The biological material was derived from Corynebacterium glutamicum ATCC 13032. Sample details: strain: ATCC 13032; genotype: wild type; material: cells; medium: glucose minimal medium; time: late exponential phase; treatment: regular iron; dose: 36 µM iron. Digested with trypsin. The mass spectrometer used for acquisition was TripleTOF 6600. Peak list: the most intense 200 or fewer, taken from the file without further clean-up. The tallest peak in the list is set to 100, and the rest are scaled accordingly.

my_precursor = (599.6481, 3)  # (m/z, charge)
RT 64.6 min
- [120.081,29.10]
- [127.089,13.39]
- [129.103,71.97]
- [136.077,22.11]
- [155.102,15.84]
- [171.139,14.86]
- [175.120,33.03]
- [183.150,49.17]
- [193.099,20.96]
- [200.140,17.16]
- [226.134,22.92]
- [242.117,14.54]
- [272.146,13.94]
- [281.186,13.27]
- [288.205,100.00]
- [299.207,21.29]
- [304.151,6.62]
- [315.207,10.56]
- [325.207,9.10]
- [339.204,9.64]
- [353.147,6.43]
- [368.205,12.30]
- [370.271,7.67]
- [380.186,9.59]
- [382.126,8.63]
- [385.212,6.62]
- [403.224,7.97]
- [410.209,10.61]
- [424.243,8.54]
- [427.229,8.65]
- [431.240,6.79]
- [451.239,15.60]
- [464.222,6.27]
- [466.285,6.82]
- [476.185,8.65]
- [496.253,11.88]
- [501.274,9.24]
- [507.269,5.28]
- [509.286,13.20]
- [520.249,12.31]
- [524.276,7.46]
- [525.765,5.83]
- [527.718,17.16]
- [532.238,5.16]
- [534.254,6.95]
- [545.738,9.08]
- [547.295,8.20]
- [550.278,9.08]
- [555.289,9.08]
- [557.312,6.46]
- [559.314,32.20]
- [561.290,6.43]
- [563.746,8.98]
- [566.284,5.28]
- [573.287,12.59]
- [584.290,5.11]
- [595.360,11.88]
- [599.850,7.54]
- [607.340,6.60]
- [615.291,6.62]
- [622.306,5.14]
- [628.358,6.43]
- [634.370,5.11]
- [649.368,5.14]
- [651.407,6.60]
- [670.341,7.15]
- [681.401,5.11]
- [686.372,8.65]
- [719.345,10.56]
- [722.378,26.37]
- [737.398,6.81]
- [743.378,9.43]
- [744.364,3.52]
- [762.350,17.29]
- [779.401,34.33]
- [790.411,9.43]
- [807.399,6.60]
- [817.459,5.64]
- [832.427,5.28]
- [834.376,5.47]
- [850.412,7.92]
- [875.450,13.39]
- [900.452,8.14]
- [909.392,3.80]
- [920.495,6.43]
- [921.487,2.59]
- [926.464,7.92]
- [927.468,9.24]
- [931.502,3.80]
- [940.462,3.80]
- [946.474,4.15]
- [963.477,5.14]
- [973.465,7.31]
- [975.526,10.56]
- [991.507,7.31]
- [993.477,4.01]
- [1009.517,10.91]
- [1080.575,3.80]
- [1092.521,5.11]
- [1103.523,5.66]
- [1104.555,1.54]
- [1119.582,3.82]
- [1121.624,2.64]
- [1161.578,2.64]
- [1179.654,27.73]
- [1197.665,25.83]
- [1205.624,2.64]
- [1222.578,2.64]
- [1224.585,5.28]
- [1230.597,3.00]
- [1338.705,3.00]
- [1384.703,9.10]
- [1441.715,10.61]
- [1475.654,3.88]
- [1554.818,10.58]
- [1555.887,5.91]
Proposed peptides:
  AKVPLSQM[Oxidation]FGYVGDLR: very strong, 99%
Elemental formula: C81H129N21O23S
Bond coverage: 9 of 15
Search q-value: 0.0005
Protein's organism: Corynebacterium glutamicum
Precursor neutral mass: 1795.922 Da
Fragment matches: 120.081 [immonium F]; 136.077 [immonium Y]; 175.120 [y1]; 200.140 [b2]; 288.205 [y2]; 299.207 [b3]; 385.212 [y3-H2O]; 403.224 [y3]; 427.229 [b8-H2O(2+)]; 559.314 [y5]; 722.378 [y6]; 779.401 [y7]; 790.411 [y14-H2O(2+)]; 926.464 [y8]; 927.468 [y8+i]